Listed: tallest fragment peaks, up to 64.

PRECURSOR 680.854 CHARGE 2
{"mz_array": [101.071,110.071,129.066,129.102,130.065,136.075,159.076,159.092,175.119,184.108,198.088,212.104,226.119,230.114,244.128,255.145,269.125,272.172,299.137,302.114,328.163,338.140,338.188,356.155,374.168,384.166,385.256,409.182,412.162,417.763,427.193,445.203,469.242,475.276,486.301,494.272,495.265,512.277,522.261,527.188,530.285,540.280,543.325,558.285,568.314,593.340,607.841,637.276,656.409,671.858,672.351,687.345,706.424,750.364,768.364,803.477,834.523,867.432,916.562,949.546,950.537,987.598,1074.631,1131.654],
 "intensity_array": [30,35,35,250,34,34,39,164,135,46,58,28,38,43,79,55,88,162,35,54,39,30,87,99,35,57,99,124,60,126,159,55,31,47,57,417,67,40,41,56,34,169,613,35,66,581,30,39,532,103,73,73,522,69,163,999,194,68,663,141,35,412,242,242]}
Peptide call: [-17.0265]-QNWDKIVGVYR
Match confidence: high
Chemical formula: C63H93N17O17 | Monoisotopic mass: 1359.6935 Da | Intensity explained: 33% | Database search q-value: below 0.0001 | Source protein: 30S ribosomal protein S1 (Amuc_0247, B2UME1) | Measured neutral mass: 1359.693 Da | Order not shown by the fragments: Q1-N2, G8-Y10
Peak labels: 175.119 y1, 494.272 y4, 593.340 y5, 706.424 y6, 834.523 y7, 417.763 y7++, 949.546 y8, 475.276 y8++, 568.314 y9++, 412.162 b3, 527.188 b4, 768.364 b6, 867.432 b7, 637.276 b5-H2O, 750.364 b6-H2O, 198.088 a2, 384.166 a3, 101.071 imm Q, 136.075 imm Y, 159.092 imm W
Further peaks fit a co-eluting peptide: AGTGSALFLGTLPR (2+, m/z 680.89): 129.066 b2, 230.114 b3, 272.172 y2, 374.168 b5, 385.256 y3, 445.203 b6, 486.301 y4, 543.325 y5, 558.285 b7, 656.409 y6, 803.477 y7, 916.562 y8, 987.598 y9, 1074.631 y10, 1131.654 y11

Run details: Derived from Akkermansia muciniphila ATCC BAA-835. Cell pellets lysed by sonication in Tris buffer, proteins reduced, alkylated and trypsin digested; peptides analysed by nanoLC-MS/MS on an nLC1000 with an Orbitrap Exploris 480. Conditions of this sample: strain: MucT (ATCC BAA-835); material: cells; medium: basal medium; treatment: vehicle control; time: 12 h. Protein digestion was performed with trypsin. Instrument and fragmentation method: Orbitrap Exploris 480, HCD.